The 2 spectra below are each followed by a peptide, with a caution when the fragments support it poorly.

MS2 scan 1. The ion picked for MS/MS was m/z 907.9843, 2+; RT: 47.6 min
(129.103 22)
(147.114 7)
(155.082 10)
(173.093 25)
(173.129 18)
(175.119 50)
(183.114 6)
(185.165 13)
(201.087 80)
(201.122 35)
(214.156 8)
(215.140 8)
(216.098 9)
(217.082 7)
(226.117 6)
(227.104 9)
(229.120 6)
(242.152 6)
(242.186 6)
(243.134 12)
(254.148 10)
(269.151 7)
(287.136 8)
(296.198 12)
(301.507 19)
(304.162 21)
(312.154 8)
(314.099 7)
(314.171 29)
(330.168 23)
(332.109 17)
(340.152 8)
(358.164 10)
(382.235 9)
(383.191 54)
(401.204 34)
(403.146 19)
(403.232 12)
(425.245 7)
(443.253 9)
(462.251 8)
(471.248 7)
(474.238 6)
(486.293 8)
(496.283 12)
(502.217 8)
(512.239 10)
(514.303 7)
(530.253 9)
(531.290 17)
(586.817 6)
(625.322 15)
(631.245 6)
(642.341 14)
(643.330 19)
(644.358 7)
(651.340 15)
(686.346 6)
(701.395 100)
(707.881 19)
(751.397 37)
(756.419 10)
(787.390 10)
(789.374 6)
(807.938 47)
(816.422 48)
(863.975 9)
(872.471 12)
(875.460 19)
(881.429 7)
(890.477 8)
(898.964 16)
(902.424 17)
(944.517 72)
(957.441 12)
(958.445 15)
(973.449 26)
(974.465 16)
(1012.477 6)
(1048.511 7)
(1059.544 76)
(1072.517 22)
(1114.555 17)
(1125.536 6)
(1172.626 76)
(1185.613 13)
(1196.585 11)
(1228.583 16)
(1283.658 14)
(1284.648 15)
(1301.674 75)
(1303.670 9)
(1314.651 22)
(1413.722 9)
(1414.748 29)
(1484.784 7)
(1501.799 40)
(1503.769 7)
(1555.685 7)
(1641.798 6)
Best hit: AEISLELDKN[Deamidated]GLQVER
Reliability: very high
Annotation: 173.093 -> a2, 173.129 -> IS-28 internal, 175.119 -> y1, 183.114 -> IS-18 internal, 201.087 -> b2, 201.122 -> IS internal, 214.156 -> LQ-28 internal, 215.140 -> EI-28 internal, 229.120 -> LD internal, 242.152 -> LQ internal, 243.134 -> EI internal, 287.136 -> y2-17, 304.162 -> y2, 312.154 -> EIS-18 internal, 314.171 -> b3, 330.168 -> EIS internal, 340.152 -> ELD-18 internal, 358.164 -> ELD internal, 383.191 -> b4-18, 401.204 -> b4, 403.232 -> y3, 443.253 -> EISL internal, 471.248 -> LELD internal, 496.283 -> b5-18, 531.290 -> y4, 586.817 -> y10^2+, 625.322 -> b6-18, 642.341 -> y11-18^2+, 643.330 -> b6, 651.340 -> y11^2+, 701.395 -> y6, 707.881 -> y12^2+, 751.397 -> y13^2+, 756.419 -> b7, 807.938 -> y14^2+, 816.422 -> y7, 872.471 -> y15^2+, 898.964 -> precursor-18^2+, 944.517 -> y8, 1059.544 -> y9, 1114.555 -> b10, 1172.626 -> y10, 1283.658 -> y11-18, 1301.674 -> y11, 1414.748 -> y12, 1501.799 -> y13

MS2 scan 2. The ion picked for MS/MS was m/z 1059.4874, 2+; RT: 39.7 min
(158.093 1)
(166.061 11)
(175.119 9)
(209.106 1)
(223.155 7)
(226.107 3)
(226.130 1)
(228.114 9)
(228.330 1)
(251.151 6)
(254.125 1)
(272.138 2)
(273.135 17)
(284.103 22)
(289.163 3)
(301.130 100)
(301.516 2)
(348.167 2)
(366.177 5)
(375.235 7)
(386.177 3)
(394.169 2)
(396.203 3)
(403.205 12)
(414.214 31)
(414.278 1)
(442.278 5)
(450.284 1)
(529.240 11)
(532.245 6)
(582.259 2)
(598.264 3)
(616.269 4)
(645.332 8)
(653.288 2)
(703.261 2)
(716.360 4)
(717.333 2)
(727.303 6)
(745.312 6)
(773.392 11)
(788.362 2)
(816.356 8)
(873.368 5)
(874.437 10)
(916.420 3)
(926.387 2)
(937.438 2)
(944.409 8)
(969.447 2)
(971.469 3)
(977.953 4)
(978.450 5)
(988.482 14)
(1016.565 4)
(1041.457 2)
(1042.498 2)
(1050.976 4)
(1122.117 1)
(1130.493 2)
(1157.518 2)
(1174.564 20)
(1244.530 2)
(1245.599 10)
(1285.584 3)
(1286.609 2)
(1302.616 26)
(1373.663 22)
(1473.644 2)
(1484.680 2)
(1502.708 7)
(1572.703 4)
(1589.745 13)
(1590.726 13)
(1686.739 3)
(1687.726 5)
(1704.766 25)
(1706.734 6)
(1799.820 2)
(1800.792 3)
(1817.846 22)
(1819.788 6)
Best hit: YHIDSEAGAWNTGAIENNR
Reliability: low
Close rivals: YHIDSEAGAWNTGALENNR (low)
Annotation (best match): 158.093 -> y1-17, 175.119 -> y1, 223.155 -> HI-28 internal, 251.151 -> HI internal, 272.138 -> y2-17, 273.135 -> a2, 289.163 -> y2, 301.130 -> b2, 366.177 -> HID internal, 386.177 -> y3-17, 396.203 -> b3-18, 403.205 -> y3, 414.214 -> b3, 529.240 -> b4, 532.245 -> y4, 598.264 -> b5-18, 616.269 -> b5, 645.332 -> y5, 716.360 -> y6, 727.303 -> b6-18, 745.312 -> b6, 773.392 -> y7, 788.362 -> a7, 816.356 -> b7, 873.368 -> b8, 874.437 -> y8, 916.420 -> a9, 926.387 -> b9-18, 944.409 -> b9, 969.447 -> y18-17^2+, 971.469 -> y9-17, 977.953 -> y18^2+, 978.450 -> y18^2+ isotope, 988.482 -> y9, 1050.976 -> precursor-17^2+, 1130.493 -> b10, 1157.518 -> y10-17, 1174.564 -> y10, 1244.530 -> b11, 1245.599 -> y11, 1285.584 -> y12-17, 1302.616 -> y12, 1373.663 -> y13, 1473.644 -> b14, 1484.680 -> y14-18, 1502.708 -> y14, 1572.703 -> y15-17, 1589.745 -> y15, 1686.739 -> y16-18, 1687.726 -> y16-17, 1704.766 -> y16, 1799.820 -> y17-18, 1800.792 -> y17-17, 1817.846 -> y17

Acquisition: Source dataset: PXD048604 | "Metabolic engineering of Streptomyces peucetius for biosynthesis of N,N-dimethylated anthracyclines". Sampled organism(s): Streptomyces peucetius subsp. caesius. Cleavage enzyme: trypsin. Spectra were acquired by HCD fragmentation; the instrument was Q Exactive HF.